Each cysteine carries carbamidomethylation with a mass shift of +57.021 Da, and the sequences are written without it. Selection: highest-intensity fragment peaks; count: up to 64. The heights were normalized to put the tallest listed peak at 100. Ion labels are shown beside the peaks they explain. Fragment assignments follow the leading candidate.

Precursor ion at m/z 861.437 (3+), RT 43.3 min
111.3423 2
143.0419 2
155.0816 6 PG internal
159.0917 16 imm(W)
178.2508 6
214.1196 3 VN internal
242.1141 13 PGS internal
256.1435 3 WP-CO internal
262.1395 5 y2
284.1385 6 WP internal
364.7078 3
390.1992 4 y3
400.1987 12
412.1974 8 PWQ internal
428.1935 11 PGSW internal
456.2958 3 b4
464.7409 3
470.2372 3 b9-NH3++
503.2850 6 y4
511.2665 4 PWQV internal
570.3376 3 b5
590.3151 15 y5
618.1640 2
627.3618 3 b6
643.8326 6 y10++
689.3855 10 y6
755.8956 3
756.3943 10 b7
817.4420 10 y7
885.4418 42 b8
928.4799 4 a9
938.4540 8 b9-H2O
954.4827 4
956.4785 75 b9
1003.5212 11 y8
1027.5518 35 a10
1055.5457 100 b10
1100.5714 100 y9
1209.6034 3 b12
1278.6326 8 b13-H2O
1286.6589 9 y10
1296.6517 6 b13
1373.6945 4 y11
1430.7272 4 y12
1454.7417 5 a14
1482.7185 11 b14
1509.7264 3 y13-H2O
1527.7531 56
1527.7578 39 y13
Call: SRIVNGEEAVPGSWPWQVSLQDK [confident]
Share of listed intensity explained: 87%
Bond coverage: 18 of 22
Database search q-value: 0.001
Cleavage: one end was not made by the enzyme
Residues the ladder does not order: S1-V4, D22-K23

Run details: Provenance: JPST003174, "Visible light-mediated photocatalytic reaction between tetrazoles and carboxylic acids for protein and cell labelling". Peptides were generated by digestion with trypsin. Peptide fragmentation: HCD.